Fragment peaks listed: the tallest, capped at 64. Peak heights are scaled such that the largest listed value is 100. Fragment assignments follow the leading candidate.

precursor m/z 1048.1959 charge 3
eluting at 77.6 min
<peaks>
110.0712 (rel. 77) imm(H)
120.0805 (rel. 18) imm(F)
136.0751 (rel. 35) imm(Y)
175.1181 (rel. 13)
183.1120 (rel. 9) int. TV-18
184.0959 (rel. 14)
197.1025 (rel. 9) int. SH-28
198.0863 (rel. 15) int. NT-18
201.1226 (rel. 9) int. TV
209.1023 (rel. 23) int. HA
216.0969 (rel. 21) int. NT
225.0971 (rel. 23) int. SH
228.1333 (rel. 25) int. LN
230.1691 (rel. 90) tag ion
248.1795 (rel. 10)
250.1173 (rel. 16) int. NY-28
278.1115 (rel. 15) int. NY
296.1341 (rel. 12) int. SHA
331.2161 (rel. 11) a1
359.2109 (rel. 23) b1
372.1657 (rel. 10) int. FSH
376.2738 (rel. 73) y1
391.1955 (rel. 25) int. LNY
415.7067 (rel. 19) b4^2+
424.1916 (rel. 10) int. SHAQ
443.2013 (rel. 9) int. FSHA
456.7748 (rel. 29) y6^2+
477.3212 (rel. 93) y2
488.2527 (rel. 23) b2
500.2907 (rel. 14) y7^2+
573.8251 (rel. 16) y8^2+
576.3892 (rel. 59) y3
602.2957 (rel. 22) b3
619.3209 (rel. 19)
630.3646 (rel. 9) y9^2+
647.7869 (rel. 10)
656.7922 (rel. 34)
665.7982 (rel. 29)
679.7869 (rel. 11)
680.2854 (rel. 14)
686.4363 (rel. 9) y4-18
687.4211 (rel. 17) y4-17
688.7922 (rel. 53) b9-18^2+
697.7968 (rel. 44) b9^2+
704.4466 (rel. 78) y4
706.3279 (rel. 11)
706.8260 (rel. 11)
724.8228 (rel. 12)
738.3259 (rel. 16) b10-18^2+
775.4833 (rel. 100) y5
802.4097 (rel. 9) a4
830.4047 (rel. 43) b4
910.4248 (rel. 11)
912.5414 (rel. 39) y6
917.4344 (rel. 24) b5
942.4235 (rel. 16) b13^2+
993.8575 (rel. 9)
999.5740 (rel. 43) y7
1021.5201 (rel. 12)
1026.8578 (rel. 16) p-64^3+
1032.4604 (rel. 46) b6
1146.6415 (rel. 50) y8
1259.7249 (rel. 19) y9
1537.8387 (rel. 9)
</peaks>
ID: (tmt)-EENK(succ)SDM(ox)NTVLNYIFSHAQVTK(tmt) - good
Modifications: a TMT 6/10/11-plex tag on the N-terminus, succinylation on K4, oxidation on M7 and a TMT 6/10/11-plex tag on K22
Precursor mass error: -1.1 ppm
Explained intensity: 86%
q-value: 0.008
From protein: Acetyl-CoA carboxylase 1 (Acaca, Q5SWU9)
Residues whose order the peaks leave open: M7-T9, V10-Y13

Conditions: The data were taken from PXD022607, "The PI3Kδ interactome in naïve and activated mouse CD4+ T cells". The sample was prepared from Mus musculus. Conditions of this sample: material: CD4+ T cell blasts; extract: streptavidin affinity purification; mixed: p110δ-AviTag vs control pull-down, unstimulated vs TCR-stimulated. Digestion protease: trypsin. Peptides were fragmented with HCD and the spectra were recorded on Q Exactive Plus.